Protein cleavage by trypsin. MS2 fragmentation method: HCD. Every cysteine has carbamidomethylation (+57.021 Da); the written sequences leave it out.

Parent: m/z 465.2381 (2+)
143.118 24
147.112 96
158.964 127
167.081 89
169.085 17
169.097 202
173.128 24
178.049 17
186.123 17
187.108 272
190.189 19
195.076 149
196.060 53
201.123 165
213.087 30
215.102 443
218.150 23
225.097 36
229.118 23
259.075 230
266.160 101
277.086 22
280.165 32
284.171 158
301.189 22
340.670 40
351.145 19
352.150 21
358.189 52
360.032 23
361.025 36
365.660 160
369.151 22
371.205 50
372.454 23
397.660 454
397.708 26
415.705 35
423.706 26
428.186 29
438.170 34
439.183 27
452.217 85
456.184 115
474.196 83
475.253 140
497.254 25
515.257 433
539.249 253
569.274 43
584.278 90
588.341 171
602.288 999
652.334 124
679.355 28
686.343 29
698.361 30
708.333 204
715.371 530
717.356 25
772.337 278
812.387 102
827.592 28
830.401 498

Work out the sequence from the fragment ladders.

Taking the precursor at m/z 465.2381 with its charge of 2+, we get a neutral mass of 928.462 Da.

y ions in order from the C-terminus, measured from water plus a proton (19.018):
y1 147.112: +128.094 = K
y2 284.171: +137.059 = H
y3 371.205: +87.034 = S
y5 515.257: +144.052 = a gap, perhaps G + S
y6 602.288: +87.031 = S
y7 715.371: +113.083 = L/I
y8 830.401: +115.030 = D
From: last y ion; to: whole peptide (MH+); difference: 99.07 = V

Sequence with mass gaps: VDLS{144.052}SHK. Any L could be I.

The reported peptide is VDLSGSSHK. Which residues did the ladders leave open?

144.052 Da is GS, whose residues add up to 144.053.
Peptide mass: 928.461 Da (calculated).

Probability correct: 0.99
Peak assignments: 147.11 y1; 284.17 y2; 371.21 y3; 515.26 y5; 602.29 y6; 715.37 y7; 358.19 y7++; 830.40 y8; 415.71 y8++; 215.10 b2; 266.16 y2-H2O; 584.28 y6-H2O; 812.39 y8-H2O; 187.11 a2; 173.13 internal LS-CO; 201.12 internal LS; 225.10 internal SH; 229.12 internal DL; 369.15 internal GSSH